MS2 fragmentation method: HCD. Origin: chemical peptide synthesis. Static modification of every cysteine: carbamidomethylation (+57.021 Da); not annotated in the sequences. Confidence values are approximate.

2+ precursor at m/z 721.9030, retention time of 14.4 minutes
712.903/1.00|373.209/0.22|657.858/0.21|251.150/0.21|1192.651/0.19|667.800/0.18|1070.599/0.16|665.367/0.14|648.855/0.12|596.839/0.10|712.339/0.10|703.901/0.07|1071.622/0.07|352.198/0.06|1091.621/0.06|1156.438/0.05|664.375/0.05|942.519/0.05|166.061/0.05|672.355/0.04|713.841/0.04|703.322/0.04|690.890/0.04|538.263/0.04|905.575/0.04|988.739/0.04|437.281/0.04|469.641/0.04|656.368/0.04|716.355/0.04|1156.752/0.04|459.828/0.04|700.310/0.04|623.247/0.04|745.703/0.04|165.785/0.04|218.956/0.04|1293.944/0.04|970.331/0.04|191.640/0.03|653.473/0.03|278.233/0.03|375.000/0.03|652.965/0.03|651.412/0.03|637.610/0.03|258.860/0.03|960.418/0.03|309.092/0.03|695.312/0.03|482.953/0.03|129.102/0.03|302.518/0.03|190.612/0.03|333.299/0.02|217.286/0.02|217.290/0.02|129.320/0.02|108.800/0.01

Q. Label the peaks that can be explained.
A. 129.102 y1-H2O; 251.150 b2; 352.198 b3; 373.209 y3; 538.263 b5; 596.839 y10 2+; 648.855 b11 2+; 656.368 y11-H2O 2+; 664.375 y5; 665.367 y11 2+; 712.903 precursor-H2O 2+; 942.519 b8; 1070.599 b9; 1091.621 y9; 1192.651 y10

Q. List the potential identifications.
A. IHTGEKLYKPEK
Assignment confidence: high
Other possibilities: -